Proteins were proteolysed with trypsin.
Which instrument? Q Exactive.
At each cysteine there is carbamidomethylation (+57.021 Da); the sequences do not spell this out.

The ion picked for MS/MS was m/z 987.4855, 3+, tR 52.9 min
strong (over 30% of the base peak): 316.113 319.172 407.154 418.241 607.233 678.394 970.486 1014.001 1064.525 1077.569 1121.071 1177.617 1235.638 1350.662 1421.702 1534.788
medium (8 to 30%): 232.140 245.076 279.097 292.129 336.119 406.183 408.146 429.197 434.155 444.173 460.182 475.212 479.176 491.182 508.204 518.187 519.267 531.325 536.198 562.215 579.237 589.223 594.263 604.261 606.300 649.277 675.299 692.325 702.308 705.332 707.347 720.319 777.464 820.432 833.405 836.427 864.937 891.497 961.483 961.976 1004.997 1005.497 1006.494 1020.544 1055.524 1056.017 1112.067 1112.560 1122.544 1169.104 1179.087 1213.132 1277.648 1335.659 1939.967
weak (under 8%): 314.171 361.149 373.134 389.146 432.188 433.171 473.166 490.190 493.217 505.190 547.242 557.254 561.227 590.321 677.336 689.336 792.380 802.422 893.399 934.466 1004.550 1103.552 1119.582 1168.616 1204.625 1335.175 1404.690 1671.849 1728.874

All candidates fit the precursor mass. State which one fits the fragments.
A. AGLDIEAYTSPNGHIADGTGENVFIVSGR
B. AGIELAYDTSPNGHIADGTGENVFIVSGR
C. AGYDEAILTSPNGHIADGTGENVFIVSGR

Choice C (AGYDEAILTSPNGHIADGTGENVFIVSGR). Matched fragment ions of the b and y series: 23 for A, 23 for B and 32 for C.

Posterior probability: 99%
Peak labels:
  232.140 y2
  245.076 internal DE
  279.097 internal YD
  292.129 b3
  314.171 internal EAI
  316.113 internal DEA
  319.172 y3
  336.119 internal GYD
  389.146 b4-18
  406.183 internal PNGH
  407.154 b4
  418.241 y4
  429.197 internal DEAI
  479.176 internal YDEA
  508.204 a5
  518.187 b5-18
  519.267 internal PNGHI
  531.325 y5
  536.198 b5
  579.237 a6
  589.223 b6-18
  607.233 b6
  678.394 y6
  692.325 a7
  702.308 b7-18
  720.319 b7
  777.464 y7
  833.405 b8
  836.427 y16^2
  864.937 y17^2
  891.497 y8
  961.483 y19-18^2
  961.976 y19-17^2
  970.486 y19^2
  1004.997 y20-18^2
  1005.497 y20-17^2
  1014.001 y20^2
  1020.544 y9
  1055.524 y21-18^2
  1056.017 y21-17^2
  1064.525 y21^2
  1077.569 y10
  1112.067 y22-18^2
  1112.560 y22-17^2
  1121.071 y22^2
  1168.616 y23-18^2
  1169.104 y23-17^2
  1177.617 y23^2
  1204.625 y24-17^2
  1213.132 y24^2
  1235.638 y12
  1277.648 y25^2
  1335.175 y26^2
  1350.662 y13
  1404.690 y14-17
  1421.702 y14
  1534.788 y15
  1671.849 y16
  1728.874 y17
  1939.967 y19